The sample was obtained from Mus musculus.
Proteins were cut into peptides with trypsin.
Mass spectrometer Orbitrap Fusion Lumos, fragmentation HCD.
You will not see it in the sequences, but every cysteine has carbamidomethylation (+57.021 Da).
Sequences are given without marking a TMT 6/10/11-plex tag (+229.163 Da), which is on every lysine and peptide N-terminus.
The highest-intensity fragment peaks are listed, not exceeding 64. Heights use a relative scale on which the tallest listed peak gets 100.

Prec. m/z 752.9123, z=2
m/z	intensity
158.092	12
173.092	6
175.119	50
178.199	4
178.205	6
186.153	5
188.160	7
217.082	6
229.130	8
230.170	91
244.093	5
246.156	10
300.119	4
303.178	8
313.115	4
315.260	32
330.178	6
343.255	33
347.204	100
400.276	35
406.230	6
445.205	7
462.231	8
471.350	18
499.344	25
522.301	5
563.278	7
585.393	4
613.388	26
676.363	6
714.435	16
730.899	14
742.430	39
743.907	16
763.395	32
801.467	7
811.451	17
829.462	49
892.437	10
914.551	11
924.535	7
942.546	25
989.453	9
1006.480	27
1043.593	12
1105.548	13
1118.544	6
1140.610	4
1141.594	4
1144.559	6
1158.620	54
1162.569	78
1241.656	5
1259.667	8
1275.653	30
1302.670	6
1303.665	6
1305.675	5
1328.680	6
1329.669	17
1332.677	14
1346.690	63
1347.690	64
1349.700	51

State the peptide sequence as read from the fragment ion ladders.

For precursor m/z 752.9123 and charge 2+: neutral mass 1503.810 Da.

y series, read from the C-terminus, starting from water plus a proton (19.018):
y1 175.119: +156.101 = R
y2 246.156: +71.037 = A
y3 347.204: +101.048 = T
y4 462.231: +115.027 = D
y5 563.278: +101.047 = T
y6 676.363: +113.085 = L/I
y7 763.395: +87.032 = S
y8 892.437: +129.042 = E
y9 1006.480: +114.043 = N
y10 1105.548: +99.068 = V
y11 1162.569: +57.021 = G
The last y ion falls 342.25 short of MH+, which corresponds to L/I with the terminal +229.16

b series | from N-terminus | start H+ (1.007):
b1 343.255: +342.248 = L/I with the terminal +229.16
b2 400.276: +57.021 = G
b3 499.344: +99.068 = V
b4 613.388: +114.044 = N
b5 742.430: +129.042 = E
b6 829.462: +87.032 = S
b7 942.546: +113.084 = L/I
b8 1043.593: +101.047 = T
b9 1158.620: +115.027 = D
b10 1259.667: +101.047 = T
Final b -> MH+ less water: 227.14 = a gap that fits A + R, or L/I + N, or Q + V (order open)

Assigned peptide LGVNESLTDTAR, theoretical mass 1503.810 Da. Note that the steps do not separate L from I.

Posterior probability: 99%
Peak identities: 347.204: y3 | 230.170: intact tag | 1162.569: y11 | 1158.620: b9 | 175.119: y1 | 829.462: b6 | 742.430: b5 | 400.276: b2 | 343.255: b1 | 763.395: y7 | 315.260: a1 | 1006.480: y9 | 613.388: b4 | 499.344: b3 | 942.546: b7 | 471.350: a3 | 811.451: b6-H2O | 743.907: precursor-H2O^2 | 714.435: a5 | 1105.548: y10 | 1043.593: b8 | 158.092: y1-NH3 | 914.551: a7 | 892.437: y8 | 246.156: y2 | 989.453: y9-NH3 | 462.231: y4 | 1259.667: b10 | 229.130: y2-NH3 | 801.467: a6 | 563.278: y5 | 924.535: b7-H2O | 445.205: y4-NH3 | 676.363: y6 | 330.178: y3-NH3 | 217.082: ES internal | 1144.559: y11-H2O | 173.092: TA internal | 244.093: NE internal | 1241.656: b10-H2O | 1140.610: b9-H2O | 585.393: a4 | 1141.594: b9-NH3